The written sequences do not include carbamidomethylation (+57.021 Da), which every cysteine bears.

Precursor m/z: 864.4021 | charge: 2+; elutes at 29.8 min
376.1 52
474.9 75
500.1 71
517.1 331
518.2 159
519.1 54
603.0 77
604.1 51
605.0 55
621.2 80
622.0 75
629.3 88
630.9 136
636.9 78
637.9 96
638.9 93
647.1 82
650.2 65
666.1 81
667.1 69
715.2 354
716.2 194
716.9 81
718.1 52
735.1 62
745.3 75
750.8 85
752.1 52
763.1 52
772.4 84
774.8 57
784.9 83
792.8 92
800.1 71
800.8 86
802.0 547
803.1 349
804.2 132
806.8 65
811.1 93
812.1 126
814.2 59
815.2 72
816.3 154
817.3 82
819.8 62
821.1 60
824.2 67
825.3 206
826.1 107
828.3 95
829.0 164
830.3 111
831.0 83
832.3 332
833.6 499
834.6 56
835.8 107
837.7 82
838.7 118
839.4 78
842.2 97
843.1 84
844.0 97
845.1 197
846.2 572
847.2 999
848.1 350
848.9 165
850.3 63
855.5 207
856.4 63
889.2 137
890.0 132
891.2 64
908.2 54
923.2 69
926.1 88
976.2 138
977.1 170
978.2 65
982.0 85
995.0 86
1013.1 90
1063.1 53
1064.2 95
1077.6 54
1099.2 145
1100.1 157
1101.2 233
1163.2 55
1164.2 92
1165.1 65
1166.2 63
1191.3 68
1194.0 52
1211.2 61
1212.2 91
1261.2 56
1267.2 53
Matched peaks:
m/z 500.1: y5-17
m/z 517.1: y5
m/z 647.1: b6-18
m/z 715.2: y7
m/z 716.2: y7 isotope
m/z 752.1: b7
m/z 772.4: y15^2+
m/z 889.2: y9
m/z 908.2: b9-18
m/z 926.1: b9
m/z 976.2: y10
Leading candidate: AIDYTTSSSSPTPTDGK (0.99)
Mods: none | Molecular formula: C72H114N18O31 | Theoretical neutral mass: 1726.7897 Da | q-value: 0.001 | Order not shown by the fragments: A1-I2, D3-S7, P11-T12, P13-K17

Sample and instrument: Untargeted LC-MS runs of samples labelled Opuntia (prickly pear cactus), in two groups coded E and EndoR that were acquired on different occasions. Digestion protease: trypsin. The experiment used CID for fragmentation. Fragment masses are of low resolution, good to about 0.5 m/z.